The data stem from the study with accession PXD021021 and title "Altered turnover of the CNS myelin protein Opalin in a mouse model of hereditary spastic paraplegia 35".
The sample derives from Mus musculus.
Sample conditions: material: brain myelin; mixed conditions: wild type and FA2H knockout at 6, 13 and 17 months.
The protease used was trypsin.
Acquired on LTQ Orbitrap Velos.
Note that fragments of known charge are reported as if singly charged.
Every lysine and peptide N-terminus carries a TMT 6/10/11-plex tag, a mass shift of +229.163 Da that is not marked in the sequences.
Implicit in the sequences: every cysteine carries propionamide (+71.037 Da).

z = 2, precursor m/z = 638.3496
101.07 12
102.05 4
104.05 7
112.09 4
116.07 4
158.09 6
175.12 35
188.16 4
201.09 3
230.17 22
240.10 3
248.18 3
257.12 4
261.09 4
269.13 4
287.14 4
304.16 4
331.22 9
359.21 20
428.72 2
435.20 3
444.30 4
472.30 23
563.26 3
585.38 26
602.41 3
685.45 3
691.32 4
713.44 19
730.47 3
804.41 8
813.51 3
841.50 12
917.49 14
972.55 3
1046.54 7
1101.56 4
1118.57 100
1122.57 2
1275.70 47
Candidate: ELLQQMER - 99%
Modifications: only the fixed ones
Chemical formula: C51[13C]4H95N14[15N]O17S
Calculated mass: 1274.6856 Da
Protein match: Glutathione S-transferase LANCL1 (Lancl1, O89112)
Protein positions: 42-49
Precursor neutral mass: 1274.685 Da
Fragment ions:
| m/z | ion |
|---|---|
| 175.12 | y1 |
| 304.16 | y2 |
| 435.20 | y3 |
| 563.26 | y4 |
| 691.32 | y5 |
| 804.41 | y6 |
| 917.49 | y7 |
| 359.21 | b1 |
| 472.30 | b2 |
| 585.38 | b3 |
| 713.44 | b4 |
| 841.50 | b5 |
| 972.55 | b6 |
| 158.09 | y1-NH3 |
| 287.14 | y2-NH3 |
| 331.22 | a1 |
| 444.30 | a2 |
| 813.51 | a5 |
| 1275.70 | p |
| 257.12 | QQ internal |
| 261.09 | ME internal |
| 101.07 | immonium Q |
| 102.05 | immonium E |
| 104.05 | immonium M |
| 112.09 | immonium R-NH3 |
| 230.17 | whole tag |